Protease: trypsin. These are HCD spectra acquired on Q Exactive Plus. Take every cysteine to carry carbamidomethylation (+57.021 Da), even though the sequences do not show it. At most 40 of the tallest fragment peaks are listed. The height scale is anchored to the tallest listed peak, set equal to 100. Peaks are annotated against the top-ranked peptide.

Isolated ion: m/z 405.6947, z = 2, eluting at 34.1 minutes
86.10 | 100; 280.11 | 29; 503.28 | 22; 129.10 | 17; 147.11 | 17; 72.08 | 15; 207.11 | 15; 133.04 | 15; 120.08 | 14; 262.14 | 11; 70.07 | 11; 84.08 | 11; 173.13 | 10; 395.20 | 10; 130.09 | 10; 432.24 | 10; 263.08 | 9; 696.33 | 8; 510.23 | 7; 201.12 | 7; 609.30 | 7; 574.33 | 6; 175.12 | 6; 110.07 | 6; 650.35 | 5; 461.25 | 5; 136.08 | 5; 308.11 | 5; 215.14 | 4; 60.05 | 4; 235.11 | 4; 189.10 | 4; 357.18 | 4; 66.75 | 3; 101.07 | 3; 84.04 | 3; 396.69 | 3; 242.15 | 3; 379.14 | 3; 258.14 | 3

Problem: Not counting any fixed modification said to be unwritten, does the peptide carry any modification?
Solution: No modifications to list.

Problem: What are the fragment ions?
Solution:
m/z 147.11: y1
m/z 262.14: y2
m/z 432.24: y4
m/z 503.28: y5
m/z 650.35: y6
m/z 308.11: b2
m/z 379.14: b3
m/z 129.10: y1-H2O
m/z 130.09: y1-NH3
m/z 133.04: a1
m/z 280.11: a2
m/z 396.69: prec-H2O++
m/z 242.15: internal AGL
m/z 357.18: internal AGLD
m/z 84.08: immonium K-NH3
m/z 86.10: immonium L/I
m/z 120.08: immonium F

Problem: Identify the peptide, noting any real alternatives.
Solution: CFAGLDK (0.99)
Likely co-fragmented peptide: LSVDYGR/2 at m/z 405.21, with y1 175.12, b2 201.12, y3 395.20, y4 510.23, y5 609.30, y6 696.33